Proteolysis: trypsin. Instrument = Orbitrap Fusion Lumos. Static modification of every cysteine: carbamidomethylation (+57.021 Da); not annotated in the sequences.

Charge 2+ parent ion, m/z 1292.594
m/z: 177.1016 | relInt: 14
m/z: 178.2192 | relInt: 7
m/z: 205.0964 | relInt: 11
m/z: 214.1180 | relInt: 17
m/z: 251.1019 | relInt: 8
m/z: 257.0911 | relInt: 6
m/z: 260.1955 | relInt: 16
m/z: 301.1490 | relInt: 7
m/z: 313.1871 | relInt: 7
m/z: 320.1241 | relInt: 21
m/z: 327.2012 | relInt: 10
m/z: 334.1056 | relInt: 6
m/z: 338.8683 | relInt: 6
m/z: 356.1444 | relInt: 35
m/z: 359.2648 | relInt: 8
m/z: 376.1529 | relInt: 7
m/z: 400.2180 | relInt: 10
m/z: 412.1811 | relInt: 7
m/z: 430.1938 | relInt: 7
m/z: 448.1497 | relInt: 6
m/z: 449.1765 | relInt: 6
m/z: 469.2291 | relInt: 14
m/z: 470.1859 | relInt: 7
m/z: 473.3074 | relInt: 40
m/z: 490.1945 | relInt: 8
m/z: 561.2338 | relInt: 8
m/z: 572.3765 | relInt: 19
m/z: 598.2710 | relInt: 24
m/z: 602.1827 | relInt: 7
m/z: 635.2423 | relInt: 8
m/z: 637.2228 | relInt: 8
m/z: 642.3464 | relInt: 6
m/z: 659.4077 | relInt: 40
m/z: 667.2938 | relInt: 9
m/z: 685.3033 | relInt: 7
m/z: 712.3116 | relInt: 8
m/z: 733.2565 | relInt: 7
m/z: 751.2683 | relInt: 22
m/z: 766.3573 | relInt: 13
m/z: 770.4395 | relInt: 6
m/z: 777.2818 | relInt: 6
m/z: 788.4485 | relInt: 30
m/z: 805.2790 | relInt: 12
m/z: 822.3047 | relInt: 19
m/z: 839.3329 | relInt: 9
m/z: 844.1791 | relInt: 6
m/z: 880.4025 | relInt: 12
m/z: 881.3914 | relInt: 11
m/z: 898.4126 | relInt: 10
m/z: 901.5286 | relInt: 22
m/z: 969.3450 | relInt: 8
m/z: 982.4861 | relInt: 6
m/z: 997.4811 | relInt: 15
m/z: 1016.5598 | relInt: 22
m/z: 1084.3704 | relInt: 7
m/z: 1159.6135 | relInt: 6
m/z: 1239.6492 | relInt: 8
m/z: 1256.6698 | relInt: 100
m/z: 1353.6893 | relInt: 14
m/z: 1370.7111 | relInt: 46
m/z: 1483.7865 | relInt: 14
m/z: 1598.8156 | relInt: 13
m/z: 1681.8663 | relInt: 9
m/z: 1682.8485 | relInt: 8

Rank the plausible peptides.
GFDYGNNAM[+15.9949]DINPE[+14.0157]DIESVNVLK
Confidence: 90%

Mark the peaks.
ion	m/z
y11	1256.67
y12	1370.71
y6	659.41
y4	473.31
internal PE[+14.0157]D	356.14
y7	788.45
internal PE[+14.0157]DIE	598.27
b7-NH3	751.27
y8	901.53
y9	1016.56
b3	320.12
b8-NH3	822.30
y5	572.38
internal VN	214.12
y2	260.20
internal PE[+14.0157]DI	469.23
y12-NH3	1353.69
a2	177.10
y13	1483.79
y14	1598.82
b2	205.10
internal SVNV	400.22
internal NVL	327.20
y15-CH4SO	1681.87
b8	839.33
b6-NH3	637.22
b9-NH3	969.35
y11-NH3	1239.65
y3	359.26
internal M[+15.9949]DIN	490.19
internal SVN	301.15
internal NPE[+14.0157]D	470.19
b10-NH3	1084.37
internal PE[+14.0157]DIES	685.30
internal M[+15.9949]DI	376.15
internal VNV	313.19
internal ESVN	430.19
internal NAM[+15.9949]D	448.15
internal AM[+15.9949]D	334.11
internal YGNN	449.18
y10	1159.61
y7-H2O	770.44

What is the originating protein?
SusC-like TonB-dependent receptor (Fjoh_0403, A5FMY7), residues 207 to 229.

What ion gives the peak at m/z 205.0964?
That's b2 at m/z 205.0964, in other words the first 2 residues (GF), charge 1+.